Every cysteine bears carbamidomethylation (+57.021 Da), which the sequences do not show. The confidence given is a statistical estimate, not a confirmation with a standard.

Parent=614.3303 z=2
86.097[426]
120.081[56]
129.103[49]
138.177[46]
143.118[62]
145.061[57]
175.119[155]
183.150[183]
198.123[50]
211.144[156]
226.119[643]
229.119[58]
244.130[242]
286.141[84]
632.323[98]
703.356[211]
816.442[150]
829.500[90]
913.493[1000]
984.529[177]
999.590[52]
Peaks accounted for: y1 (175.119), y4 (632.323), y5 (703.356), y6 (816.442), y7 (913.493), y8 (984.529), b2 (145.061), b3 (244.130), b3-H2O (226.119), PL-CO internal (183.150), PL internal (211.144), imm L/I (86.097), imm F (120.081)
Best hit: GSVAPLAFYFR (confidence 99%)
Modified residues: none; Elemental formula: C60H86N14O14; Error: +1.0 ppm; Matched intensity: 88%; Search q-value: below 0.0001; Measured neutral mass: 1226.646 Da

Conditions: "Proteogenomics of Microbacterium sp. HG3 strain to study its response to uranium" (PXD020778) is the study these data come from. The sample was sourced from Microbacterium sp. Conditions of this sample: strain: HG3. Digestion: trypsin. Instrument for these spectra: Q Exactive HF.